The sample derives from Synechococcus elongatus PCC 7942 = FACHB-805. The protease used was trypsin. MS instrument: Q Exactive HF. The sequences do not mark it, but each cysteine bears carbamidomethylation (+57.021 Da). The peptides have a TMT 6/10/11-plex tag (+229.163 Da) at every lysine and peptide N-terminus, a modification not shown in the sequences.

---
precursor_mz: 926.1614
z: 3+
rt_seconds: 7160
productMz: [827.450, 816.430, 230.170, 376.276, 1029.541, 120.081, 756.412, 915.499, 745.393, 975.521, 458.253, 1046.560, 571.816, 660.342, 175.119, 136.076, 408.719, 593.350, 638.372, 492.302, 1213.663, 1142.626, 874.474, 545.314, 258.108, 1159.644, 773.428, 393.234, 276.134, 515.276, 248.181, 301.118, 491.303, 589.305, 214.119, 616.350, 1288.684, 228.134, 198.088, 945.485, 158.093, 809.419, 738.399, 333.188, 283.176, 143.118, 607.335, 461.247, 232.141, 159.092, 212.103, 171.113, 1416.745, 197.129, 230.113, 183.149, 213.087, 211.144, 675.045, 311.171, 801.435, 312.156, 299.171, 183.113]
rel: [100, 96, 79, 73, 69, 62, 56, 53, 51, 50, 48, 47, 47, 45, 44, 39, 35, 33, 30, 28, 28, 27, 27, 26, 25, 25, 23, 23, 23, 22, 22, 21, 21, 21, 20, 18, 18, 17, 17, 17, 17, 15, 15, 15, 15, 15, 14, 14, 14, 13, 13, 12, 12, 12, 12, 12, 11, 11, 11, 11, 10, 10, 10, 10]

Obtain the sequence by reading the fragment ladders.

At charge 3+, a precursor m/z of 926.1614 gives a neutral mass of 2775.462 Da.

Series: y; read from: C-terminus; start: water plus a proton (19.018):
y1 175.119: +156.101 = R
y2 232.141: +57.022 = G
y3 333.188: +101.047 = T
y4 461.247: +128.059 = Q
y5 589.305: +128.058 = Q
y6 660.342: +71.037 = A
y7 773.428: +113.086 = L/I
y8 874.474: +101.046 = T
y9 975.521: +101.047 = T
y10 1046.560: +71.039 = A
y11 1159.644: +113.084 = L/I
y12 1288.684: +129.040 = E
y13 1416.745: +128.061 = Q
Delta (MH+ - last y): 1359.72 = residues not identified by this step

Reading from the N-terminal end, the b series starts at a proton (1.007):
b(n) 545.314: +544.307 = residues not identified by this step
b(n) 616.350: +71.036 = A
b(n) 745.393: +129.043 = E
b(n) 816.430: +71.037 = A
b(n) 915.499: +99.069 = V
b(n) 1029.541: +114.042 = N
b(n) 1142.626: +113.085 = L/I
b(n) 1213.663: +71.037 = A

Given the precursor mass, the b ion at 1213.663 and the y ion at 1416.745 break bonds that are 147.07 apart: F

These steps get as far as <gap 544.307>AEAVNLAFQELATTLAQQTGR, leaving the gaps open. Each L may be isoleucine.

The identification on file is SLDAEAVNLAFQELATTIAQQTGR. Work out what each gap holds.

544.307 Da is (+229.16)-SLD, whose residues add up to 544.306.
Its calculated mass is 2775.461 Da, and the precursor gives 2775.462.

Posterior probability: 99%
Peak assignments: {"816.43": "b6", "230.17": "cleaved tag", "1029.54": "b8", "120.08": "Imm-F", "915.50": "b7", "745.39": "b5", "975.52": "y9", "1046.56": "y10", "571.82": "y11-NH3 2+", "660.34": "y6", "175.12": "y1", "1213.66": "b10", "1142.63": "b9", "874.47": "y8", "545.31": "b3", "258.11": "int(QE)", "1159.64": "y11", "773.43": "y7", "276.13": "int(FQ)", "589.31": "y5", "214.12": "int(VN)", "616.35": "b4", "1288.68": "y12", "228.13": "int(NL)", "158.09": "y1-NH3", "809.42": "y15-NH3 2+", "333.19": "y3", "143.12": "int(AV-CO)", "461.25": "y4", "232.14": "y2", "212.10": "int(QT-H2O)", "171.11": "int(AV)", "1416.75": "y13", "230.11": "int(QT)", "299.17": "int(NLA)"}